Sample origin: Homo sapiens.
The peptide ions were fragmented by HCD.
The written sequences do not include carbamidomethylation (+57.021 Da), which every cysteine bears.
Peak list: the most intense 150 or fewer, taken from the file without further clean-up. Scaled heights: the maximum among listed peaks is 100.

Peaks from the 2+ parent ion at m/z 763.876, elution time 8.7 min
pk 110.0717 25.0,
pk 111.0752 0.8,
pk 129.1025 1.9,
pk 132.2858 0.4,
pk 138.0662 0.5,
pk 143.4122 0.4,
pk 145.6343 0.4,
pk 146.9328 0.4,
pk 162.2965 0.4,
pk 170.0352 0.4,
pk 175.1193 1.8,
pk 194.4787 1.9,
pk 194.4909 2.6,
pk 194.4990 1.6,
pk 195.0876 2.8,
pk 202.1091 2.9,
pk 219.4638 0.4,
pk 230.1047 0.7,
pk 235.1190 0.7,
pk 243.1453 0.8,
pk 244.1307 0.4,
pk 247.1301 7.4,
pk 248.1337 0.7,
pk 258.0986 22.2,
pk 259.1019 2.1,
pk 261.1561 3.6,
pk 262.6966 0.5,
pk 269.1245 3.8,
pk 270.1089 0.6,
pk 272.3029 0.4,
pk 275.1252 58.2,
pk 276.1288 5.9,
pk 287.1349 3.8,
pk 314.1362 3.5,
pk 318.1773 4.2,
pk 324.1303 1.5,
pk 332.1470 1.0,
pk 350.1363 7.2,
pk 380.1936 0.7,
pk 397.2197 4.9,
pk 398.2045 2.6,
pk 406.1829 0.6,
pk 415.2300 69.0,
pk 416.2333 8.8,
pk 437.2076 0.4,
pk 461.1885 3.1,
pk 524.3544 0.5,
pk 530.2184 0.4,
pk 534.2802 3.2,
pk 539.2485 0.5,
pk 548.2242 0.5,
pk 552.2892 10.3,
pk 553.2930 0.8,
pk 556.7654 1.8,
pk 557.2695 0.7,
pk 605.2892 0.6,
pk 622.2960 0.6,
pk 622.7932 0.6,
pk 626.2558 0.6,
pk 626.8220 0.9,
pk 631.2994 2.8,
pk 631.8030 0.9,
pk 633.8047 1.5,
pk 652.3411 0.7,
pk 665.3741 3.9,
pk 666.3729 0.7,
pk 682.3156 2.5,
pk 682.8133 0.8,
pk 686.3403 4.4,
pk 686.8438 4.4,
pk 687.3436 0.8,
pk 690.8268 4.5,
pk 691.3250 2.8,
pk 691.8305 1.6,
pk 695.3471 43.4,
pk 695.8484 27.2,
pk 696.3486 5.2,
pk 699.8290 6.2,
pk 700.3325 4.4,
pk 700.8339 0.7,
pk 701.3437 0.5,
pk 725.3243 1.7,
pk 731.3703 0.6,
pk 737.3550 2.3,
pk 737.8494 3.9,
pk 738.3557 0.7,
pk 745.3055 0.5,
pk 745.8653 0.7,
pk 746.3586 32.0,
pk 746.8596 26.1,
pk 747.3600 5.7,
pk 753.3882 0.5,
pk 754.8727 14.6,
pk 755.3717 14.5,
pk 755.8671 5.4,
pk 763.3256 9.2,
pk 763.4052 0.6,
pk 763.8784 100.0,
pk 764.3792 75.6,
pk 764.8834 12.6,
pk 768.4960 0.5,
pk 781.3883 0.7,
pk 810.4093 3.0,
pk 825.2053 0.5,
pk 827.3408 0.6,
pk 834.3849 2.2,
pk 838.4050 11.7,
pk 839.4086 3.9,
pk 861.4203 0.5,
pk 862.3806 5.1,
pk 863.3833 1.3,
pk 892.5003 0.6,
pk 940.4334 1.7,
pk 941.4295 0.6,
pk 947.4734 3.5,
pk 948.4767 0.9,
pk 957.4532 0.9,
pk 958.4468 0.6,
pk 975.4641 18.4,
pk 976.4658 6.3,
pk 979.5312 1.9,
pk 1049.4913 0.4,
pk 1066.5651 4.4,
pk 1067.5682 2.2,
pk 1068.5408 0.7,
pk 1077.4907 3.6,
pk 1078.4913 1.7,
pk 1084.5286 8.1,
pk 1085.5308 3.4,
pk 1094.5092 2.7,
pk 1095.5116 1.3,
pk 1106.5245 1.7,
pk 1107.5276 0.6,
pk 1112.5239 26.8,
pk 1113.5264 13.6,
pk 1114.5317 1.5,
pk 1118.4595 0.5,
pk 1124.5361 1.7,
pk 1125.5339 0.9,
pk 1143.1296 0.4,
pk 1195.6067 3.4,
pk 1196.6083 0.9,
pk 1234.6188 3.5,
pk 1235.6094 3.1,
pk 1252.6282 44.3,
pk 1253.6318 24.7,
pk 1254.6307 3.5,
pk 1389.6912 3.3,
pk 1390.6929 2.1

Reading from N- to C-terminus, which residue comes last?
K = lysine.

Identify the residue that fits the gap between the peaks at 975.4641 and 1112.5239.
Observed difference: 137.0598. Matching residue: histidine (H). Residue mass: 137.0589.

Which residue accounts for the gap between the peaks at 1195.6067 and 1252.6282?
gap=57.0215; residue=glycine (G); residue mass=57.0215

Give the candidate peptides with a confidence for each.
HHGESSQVLHPGNK [99%]

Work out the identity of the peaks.
110.0717 imm(H), 111.0752 imm(H) isotope, 129.1025 y1-H2O, 195.0876 int. HG, 235.1190 int. HP, 243.1453 y2-H2O, 244.1307 y2-NH3, 247.1301 a2, 248.1337 a2 isotope, 261.1561 y2, 269.1245 int. PGN, 275.1252 b2, 276.1288 b2 isotope, 314.1362 b3-H2O, 318.1773 y3, 324.1303 int. HGE, 332.1470 b3, 397.2197 y4-H2O, 398.2045 y4-NH3, 406.1829 int. HPGN, 415.2300 y4, 416.2333 y4 isotope, 461.1885 b4, 548.2242 b5, 552.2892 y5, 553.2930 y5 isotope, 556.7654 b10 2+, 557.2695 b10 2+ isotope, 605.2892 b11 2+, 626.8220 y12 2+, 633.8047 b12 2+, 665.3741 y6, 666.3729 y6 isotope, 682.3156 b13-NH3 2+, 682.8133 b13-NH3 2+ isotope, 686.3403 y13-H2O 2+, 686.8438 y13-H2O 2+ isotope, 687.3436 y13-H2O 2+ 2nd isotope, 690.8268 b13 2+, 691.3250 b13 2+ isotope, 691.8305 b13 2+ 2nd isotope, 695.3471 y13 2+, 695.8484 y13 2+ isotope, 696.3486 y13 2+ 2nd isotope, 745.3055 b7-H2O, 754.8727 p-H2O 2+, 755.3717 p-H2O 2+ isotope, 755.8671 p-H2O 2+ 2nd isotope, 763.8784 p 2+, 764.3792 p 2+ isotope, 764.8834 p 2+ 2nd isotope, 834.3849 a8, 862.3806 b8, 863.3833 b8 isotope, 892.5003 y8, 947.4734 a9, 948.4767 a9 isotope, 957.4532 b9-H2O, 975.4641 b9, 976.4658 b9 isotope, 979.5312 y9, 1066.5651 y10, 1067.5682 y10 isotope, 1084.5286 a10, 1085.5308 a10 isotope, 1094.5092 b10-H2O, 1095.5116 b10-H2O isotope, 1112.5239 b10, 1113.5264 b10 isotope, 1114.5317 b10 2nd isotope, 1195.6067 y11, 1196.6083 y11 isotope, 1234.6188 y12-H2O, 1252.6282 y12, 1253.6318 y12 isotope, 1254.6307 y12 2nd isotope, 1389.6912 y13, 1390.6929 y13 isotope

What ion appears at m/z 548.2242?
The peak at m/z 548.2242 is the ion b5, which here means the first 5 residues (HHGES), charge 1+.